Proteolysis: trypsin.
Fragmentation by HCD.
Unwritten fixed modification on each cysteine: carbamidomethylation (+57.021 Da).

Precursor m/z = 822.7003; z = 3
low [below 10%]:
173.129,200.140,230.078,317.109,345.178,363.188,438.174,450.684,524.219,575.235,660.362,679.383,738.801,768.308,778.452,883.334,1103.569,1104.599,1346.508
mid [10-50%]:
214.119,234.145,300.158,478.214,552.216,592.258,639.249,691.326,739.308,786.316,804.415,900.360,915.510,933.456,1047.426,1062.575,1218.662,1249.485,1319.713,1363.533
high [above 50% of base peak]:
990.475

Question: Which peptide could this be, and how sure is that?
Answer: NADHNSFNFSDNIGEIVNDESK - 0.99

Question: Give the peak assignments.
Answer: [(234.145, "y2+"), (363.188, "y3+"), (478.214, "y4+"), (592.258, "y5+"), (691.326, "y6+"), (804.415, "y7+"), (933.456, "y8+"), (990.475, "y9+"), (1103.569, "y10+"), (438.174, "b4+"), (552.216, "b5+"), (639.249, "b6+"), (786.316, "b7+"), (900.360, "b8+"), (450.684, "b8++"), (1047.426, "b9+"), (524.219, "b9++"), (1249.485, "b11+"), (1363.533, "b12+"), (345.178, "y3-H2O+"), (575.235, "y5-NH3+"), (768.308, "b7-H2O+"), (883.334, "b8-NH3+"), (1346.508, "b12-NH3+"), (230.078, "int. DN"), (300.158, "int. IGE"), (317.109, "int. SDN")]
Probably mixed in: VNLTGVFHVSQAFVK (2+, m/z 823.46): b2+ 214.119, y6+ 679.383, y7+ 778.452, y8+ 915.510, y9+ 1062.575, y11+ 1218.662, y12+ 1319.713